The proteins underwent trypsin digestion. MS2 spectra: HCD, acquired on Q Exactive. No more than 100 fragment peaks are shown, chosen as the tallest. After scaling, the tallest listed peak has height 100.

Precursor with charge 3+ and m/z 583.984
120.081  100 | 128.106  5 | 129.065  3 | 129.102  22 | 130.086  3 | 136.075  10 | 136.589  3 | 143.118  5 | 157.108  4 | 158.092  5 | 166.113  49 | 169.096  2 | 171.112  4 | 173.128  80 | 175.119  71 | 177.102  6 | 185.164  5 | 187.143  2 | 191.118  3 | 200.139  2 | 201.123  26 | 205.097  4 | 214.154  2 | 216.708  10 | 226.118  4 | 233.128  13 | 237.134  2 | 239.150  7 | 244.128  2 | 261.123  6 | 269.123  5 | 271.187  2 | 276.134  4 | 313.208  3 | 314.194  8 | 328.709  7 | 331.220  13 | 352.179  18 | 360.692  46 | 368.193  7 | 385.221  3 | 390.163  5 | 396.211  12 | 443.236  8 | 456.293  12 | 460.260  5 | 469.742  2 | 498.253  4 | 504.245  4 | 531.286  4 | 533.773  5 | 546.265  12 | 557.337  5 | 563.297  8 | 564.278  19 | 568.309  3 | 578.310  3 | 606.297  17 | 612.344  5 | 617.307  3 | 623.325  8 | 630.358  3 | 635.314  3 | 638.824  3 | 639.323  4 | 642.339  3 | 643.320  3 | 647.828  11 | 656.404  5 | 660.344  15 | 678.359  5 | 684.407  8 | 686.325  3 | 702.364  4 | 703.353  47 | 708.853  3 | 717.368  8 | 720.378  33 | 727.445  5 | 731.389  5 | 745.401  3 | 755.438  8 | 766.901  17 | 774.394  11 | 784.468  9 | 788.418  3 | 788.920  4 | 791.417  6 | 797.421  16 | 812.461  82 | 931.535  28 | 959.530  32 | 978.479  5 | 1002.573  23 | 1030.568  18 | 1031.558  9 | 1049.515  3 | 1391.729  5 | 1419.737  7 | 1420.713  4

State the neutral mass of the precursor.
1748.930 Da, obtained as 3 × (m/z − 1.00728).

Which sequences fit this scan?
SIVREVAGFAPYERR (prob. 99%)

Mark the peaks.
imm(F) (120.081), internal AG (129.065), imm(Y) (136.075), internal VA-CO (143.118), y1-H2O (157.108), y1-NH3 (158.092), y2^2 (166.113), internal AP (169.096), internal VA (171.112), a2 (173.128), y1 (175.119), internal GF-CO (177.102), b2 (201.123), internal GF (205.097), internal PY-CO (233.128), internal PY (261.123), internal AGF (276.134), y2-H2O (313.208), y2-NH3 (314.194), y2 (331.220), y5-NH3^2 (352.179), y5^2 (360.692), internal VRE (385.221), internal PYE (390.163), y6^2 (396.211), y3-NH3 (443.236), b4 (456.293), y3 (460.260), y7^2 (469.742), y8^2 (498.253), y9^2 (533.773), internal PYER (546.265), b5-NH3 (568.309), precursor-NH3^3 (578.310), y4-NH3 (606.297), y4 (623.325), y11-H2O^2 (638.824), y11-NH3^2 (639.323), y11^2 (647.828), a6 (656.404), b6 (684.407), y5-H2O (702.364), y5-NH3 (703.353), y12-NH3^2 (717.368), y5 (720.378), a7 (727.445), b7 (755.438), y13-NH3^2 (766.901), y6-NH3 (774.394), a8 (784.468), b14^2 (788.418), b14^2 iso1 (788.920), y6 (791.417), b8 (812.461), a9 (931.535), b9 (959.530), y8-NH3 (978.479), a10 (1002.573), b10 (1030.568), y9-NH3 (1049.515), a13 (1391.729), b13 (1419.737)

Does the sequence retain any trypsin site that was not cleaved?
Cleavage was missed after R4 and R14, for a total of 2.